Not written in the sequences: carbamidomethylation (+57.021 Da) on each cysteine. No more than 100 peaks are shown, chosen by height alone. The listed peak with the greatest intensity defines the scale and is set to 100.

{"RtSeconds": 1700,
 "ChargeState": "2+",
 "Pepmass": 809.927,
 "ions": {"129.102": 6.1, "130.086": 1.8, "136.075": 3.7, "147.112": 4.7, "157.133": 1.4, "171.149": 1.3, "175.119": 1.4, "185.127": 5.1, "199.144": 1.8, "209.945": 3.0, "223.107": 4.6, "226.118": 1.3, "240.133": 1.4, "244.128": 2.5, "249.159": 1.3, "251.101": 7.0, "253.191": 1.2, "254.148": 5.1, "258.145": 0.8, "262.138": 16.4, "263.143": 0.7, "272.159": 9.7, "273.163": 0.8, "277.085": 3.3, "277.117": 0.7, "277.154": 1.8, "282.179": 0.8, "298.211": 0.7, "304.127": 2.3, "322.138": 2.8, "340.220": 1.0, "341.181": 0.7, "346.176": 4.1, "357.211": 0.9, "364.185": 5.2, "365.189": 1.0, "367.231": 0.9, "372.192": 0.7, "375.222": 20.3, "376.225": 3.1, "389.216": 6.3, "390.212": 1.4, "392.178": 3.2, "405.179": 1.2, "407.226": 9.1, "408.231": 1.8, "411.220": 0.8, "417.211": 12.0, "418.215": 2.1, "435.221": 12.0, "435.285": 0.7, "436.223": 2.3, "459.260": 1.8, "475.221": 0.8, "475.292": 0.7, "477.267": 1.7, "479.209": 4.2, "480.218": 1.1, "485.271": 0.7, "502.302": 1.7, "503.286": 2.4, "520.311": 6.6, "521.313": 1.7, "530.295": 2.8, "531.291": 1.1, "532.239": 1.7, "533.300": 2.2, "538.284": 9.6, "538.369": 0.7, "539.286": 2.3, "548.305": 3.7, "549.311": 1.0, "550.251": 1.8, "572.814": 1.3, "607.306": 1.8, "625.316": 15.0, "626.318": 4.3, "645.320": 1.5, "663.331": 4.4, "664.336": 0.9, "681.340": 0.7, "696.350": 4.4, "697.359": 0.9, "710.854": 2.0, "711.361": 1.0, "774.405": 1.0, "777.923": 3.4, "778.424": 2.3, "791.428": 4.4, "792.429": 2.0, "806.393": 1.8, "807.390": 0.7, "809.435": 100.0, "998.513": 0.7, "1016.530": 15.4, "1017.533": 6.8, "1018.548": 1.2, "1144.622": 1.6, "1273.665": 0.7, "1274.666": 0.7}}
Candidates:
1. VVM[Oxidation]EKPLGTDLASSR | high, 99%
Chemical formula: C68H119N19O24S
Theoretical neutral mass: 1617.8396 Da
Share of listed intensity explained: 14%
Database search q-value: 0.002
Order taken from the database: P6-L7, G8-D10, L11-S14
Ions assigned: 175.119 is y_1; 533.300 is y_5; 806.393 is y_8; 1016.530 is y_10; 1144.622 is y_11; 572.814 is y_11 2+; 1273.665 is y_12; 710.854 is y_13 2+; 199.144 is b_2; 346.176 is b_3; 475.221 is b_4; 407.226 is b_7 2+; 998.513 is y_10-H2O; 282.179 is b_3-CH4SO; 411.220 is b_4-CH4SO; 171.149 is a_2; 777.923 is precursor-CH4SO 2+; 711.361 is y_13 2+ iso1; 778.424 is precursor-CH4SO 2+ iso1; 807.390 is y_8 iso1; 1017.533 is y_10 iso1; 1274.666 is y_12 iso1

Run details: Digestion protease: trypsin. Measured on Q Exactive HF-X.